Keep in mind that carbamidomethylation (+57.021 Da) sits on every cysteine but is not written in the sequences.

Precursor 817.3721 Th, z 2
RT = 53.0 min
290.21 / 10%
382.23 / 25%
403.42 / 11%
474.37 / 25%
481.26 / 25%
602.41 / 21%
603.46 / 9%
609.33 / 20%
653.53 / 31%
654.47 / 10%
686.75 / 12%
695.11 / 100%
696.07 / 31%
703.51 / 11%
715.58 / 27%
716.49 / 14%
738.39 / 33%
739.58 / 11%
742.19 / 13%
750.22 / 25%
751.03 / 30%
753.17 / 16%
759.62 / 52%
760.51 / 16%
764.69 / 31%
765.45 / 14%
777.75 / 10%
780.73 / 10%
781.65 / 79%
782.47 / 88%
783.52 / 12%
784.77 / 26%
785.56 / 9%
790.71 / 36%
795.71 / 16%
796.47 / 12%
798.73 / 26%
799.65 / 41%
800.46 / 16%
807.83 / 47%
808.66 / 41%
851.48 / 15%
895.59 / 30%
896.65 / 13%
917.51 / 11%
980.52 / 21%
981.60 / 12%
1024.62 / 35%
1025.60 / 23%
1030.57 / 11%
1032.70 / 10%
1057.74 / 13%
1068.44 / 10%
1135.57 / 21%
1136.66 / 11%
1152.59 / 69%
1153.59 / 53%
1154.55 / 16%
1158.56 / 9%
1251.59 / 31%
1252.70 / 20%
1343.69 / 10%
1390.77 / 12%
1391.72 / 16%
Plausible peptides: {"DEHVQELESYIDR via the M+1 peak": 0.85}
Chemical formula: C69H105N19O27; Calculated mass: 1631.7427 Da; Share of listed intensity explained: 54%; Protein match: Rab11 family-interacting protein 5 (Rab11fip5, Q8R361); Residues: 612-624; Neutral mass: 1632.730 Da (M+1 peak)
Peaks accounted for: 695.11 y11^2, 782.47 y6, 1152.59 y9, 1153.59 y9 iso1, 759.62 y12^2, 807.83 precursor-18^2, 1024.62 y8, 738.39 b6, 1251.59 y10, 653.53 y5, 895.59 y7, 382.23 b3, 481.26 b4, 1025.60 y8 iso1, 1135.57 y9-17, 980.52 b8, 1252.70 y10 iso1, 609.33 b5, 851.48 b7, 896.65 y7 iso1, 783.52 y6 iso1, 981.60 b8 iso1, 739.58 b6 iso1, 403.42 y3, 1136.66 y9-17 iso1, 1343.69 b11, 654.47 y5 iso1, 290.21 y2

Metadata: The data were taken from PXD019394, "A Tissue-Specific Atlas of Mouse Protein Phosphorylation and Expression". Taxon: Mus musculus. Experimental condition: run type: fraction series; material: brain; extract: whole proteome, in-gel tryptic digest; fraction: 6. Cleavage enzyme: trypsin. Run on LTQ Orbitrap, fragmented with CID. Fragment m/z values are accurate only to about 0.5.